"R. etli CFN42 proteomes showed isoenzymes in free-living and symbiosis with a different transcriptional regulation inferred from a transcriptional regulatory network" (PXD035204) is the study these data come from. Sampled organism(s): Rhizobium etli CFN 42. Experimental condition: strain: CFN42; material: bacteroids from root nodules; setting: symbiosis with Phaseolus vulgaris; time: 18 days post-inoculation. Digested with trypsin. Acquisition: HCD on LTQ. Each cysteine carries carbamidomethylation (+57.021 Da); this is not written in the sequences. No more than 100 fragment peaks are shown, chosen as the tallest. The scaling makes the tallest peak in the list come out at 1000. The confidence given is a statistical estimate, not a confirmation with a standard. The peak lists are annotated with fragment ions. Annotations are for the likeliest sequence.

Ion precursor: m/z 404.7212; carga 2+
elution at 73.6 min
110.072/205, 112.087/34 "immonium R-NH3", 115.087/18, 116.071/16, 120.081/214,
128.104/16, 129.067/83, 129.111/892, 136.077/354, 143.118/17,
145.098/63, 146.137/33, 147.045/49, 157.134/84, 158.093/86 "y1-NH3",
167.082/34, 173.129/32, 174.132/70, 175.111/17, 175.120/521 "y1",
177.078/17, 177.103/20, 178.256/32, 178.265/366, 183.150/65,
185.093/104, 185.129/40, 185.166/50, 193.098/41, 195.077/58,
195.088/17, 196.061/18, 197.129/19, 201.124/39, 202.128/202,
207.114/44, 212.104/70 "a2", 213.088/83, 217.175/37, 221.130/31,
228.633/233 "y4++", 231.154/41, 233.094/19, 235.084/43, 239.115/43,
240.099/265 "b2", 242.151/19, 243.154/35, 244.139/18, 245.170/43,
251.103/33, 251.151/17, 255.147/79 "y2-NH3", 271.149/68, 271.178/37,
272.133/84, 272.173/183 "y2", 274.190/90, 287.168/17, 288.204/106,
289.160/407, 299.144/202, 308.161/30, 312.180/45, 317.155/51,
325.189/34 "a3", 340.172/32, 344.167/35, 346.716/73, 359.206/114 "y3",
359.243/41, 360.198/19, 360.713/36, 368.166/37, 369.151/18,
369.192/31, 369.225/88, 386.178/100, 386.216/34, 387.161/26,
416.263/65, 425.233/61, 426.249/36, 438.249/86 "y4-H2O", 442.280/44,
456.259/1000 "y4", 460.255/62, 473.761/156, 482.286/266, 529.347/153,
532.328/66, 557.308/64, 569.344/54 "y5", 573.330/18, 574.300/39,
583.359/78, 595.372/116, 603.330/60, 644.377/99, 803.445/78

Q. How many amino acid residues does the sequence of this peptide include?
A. Number of residues: 7.

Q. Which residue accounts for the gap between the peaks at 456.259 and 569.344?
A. The spacing comes out at 113.085. That corresponds to leucine or isoleucine (L/I), residue mass 113.084.

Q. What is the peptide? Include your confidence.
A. (pyro)-QQIPSPR, 0.99

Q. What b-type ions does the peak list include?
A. b2.

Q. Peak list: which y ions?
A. y1, y2, y3, y4 and y5.

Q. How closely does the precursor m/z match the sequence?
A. The theoretical value, m/z 404.7192, yields a relative error of +4.9 ppm.